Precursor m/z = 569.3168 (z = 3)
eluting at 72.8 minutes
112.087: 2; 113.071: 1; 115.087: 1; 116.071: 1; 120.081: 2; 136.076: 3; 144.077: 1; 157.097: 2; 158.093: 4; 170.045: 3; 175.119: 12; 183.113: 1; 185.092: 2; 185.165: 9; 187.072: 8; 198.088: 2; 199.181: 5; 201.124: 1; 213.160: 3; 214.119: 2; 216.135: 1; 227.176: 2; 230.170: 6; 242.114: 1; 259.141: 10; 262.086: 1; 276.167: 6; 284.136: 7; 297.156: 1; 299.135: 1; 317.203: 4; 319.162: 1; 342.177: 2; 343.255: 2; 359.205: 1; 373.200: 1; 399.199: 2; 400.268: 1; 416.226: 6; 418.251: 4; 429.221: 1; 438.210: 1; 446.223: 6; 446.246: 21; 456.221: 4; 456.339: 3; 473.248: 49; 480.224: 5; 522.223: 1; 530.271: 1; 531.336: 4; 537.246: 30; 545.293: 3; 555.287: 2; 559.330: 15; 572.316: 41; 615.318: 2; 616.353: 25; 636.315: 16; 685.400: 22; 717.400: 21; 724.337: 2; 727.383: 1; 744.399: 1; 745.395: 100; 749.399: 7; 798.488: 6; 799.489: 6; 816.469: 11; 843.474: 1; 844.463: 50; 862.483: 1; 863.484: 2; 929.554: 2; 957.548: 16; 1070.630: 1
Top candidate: (+229.16)-SEIGEVLLVGGM(+15.99)TR
Certainty: 99%
Runners-up: none
Modified residues: a TMT 6/10/11-plex tag on the N-terminus and oxidation on M12
Chemical formula: C70[13C]4H129N18[15N]O24S
Backbone bonds with an ion: 12 of 13
Measured neutral mass: 1704.929 Da
Residues the ladder does not order: G11-M12
Fragment matches: y1 = 175.119 | y2 = 276.167 | y4 = 480.224 | y5 = 537.246 | y6 = 636.315 | y7 = 749.399 | y8 = 862.483 | b1 = 317.203 | b2 = 446.246 | b3 = 559.330 | b4 = 616.353 | b5 = 745.395 | b6 = 844.463 | b7 = 957.548 | b8 = 1070.630 | y1-NH3 = 158.093 | y2-NH3 = 259.141 | y3-CH4SO = 359.205 | y4-CH4SO = 416.226 | y5-CH4SO = 473.248 | y6-CH4SO = 572.316 | y7-CH4SO = 685.400 | y8-CH4SO = 798.488 | b5-H2O = 727.383 | a2 = 418.251 | a3 = 531.336 | a5 = 717.400 | a6 = 816.469 | a7 = 929.554 | int. VG = 157.097 | int. VL-CO = 185.165 | int. GE = 187.072 | int. LL-CO = 199.181 | int. VL = 213.160 | int. VGG = 214.119 | int. LL = 227.176 | int. GGM(+15.99) = 262.086 | immonium R-NH3 = 112.087 | tag ion = 230.170 | y8-CH4SO isotope = 799.489

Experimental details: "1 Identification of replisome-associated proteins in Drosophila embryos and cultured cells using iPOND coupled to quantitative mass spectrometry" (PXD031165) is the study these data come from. Origin (species): Drosophila melanogaster. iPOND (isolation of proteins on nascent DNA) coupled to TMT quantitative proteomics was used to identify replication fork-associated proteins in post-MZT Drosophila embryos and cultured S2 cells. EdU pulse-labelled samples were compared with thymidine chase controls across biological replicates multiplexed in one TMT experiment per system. Experimental condition: extract: iPOND streptavidin pull-down of EdU-labelled nascent chromatin; multiplexed conditions: EdU pulse and thymidine chase replicates. Protein cleavage by trypsin. Method used for fragmentation: HCD.